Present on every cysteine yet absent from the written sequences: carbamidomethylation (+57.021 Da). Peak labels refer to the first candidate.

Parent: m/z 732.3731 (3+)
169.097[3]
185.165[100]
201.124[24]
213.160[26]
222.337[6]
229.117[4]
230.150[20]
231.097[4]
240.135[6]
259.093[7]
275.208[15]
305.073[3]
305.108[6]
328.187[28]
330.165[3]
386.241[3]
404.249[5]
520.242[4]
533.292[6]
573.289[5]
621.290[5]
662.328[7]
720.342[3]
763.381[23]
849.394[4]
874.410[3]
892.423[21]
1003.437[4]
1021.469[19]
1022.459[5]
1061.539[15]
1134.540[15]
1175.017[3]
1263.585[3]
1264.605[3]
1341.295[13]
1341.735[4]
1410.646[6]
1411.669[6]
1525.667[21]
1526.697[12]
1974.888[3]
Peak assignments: 275.21: y2 +KK | 404.25: y3 +E | 533.29: y4 +E | 662.33: y5 +E | 763.38: y6 +T | 892.42: y7 +E | 1021.47: y8 +E | 1134.54: y9 +L | 1263.59: y10 +E | 1410.65: y11 +F | 1525.67: y12 +D | 213.16: b2 +LV | 328.19: b3 +D | 1061.54: b9 | 386.24: y3-H2O | 874.41: y7-H2O | 185.17: a2 | 201.12: int(DI-CO) | 229.12: int(DI) | 230.15: int(TK) | 231.10: int(ET) | 259.09: int(EE) | 330.17: int(DIT) | 520.24: int(KDFE)
Likeliest peptide: LVDITKDFELEETEEEKK - confident
Mods: none
Elemental formula: C96H155N21O37
Precursor error: +3.7 ppm
Intensity explained: 80%
Bonds covered: 13 of 17
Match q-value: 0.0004
From protein: Histidine kinase/HSP90-like ATPase domain-containing protein (SMACR_04445, A0A8S8ZWW4)
Residues: 520-537
Protein's organism: Sordaria macrospora
Observed mass: 2194.097 Da

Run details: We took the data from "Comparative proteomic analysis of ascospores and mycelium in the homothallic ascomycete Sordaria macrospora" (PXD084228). The sample comes from Sordaria macrospora. Experimental condition: genotype: wild type; medium: SWG medium. Peptides were generated by digestion with trypsin. The fragmentation method was HCD, and the measurements were made on Q Exactive HF.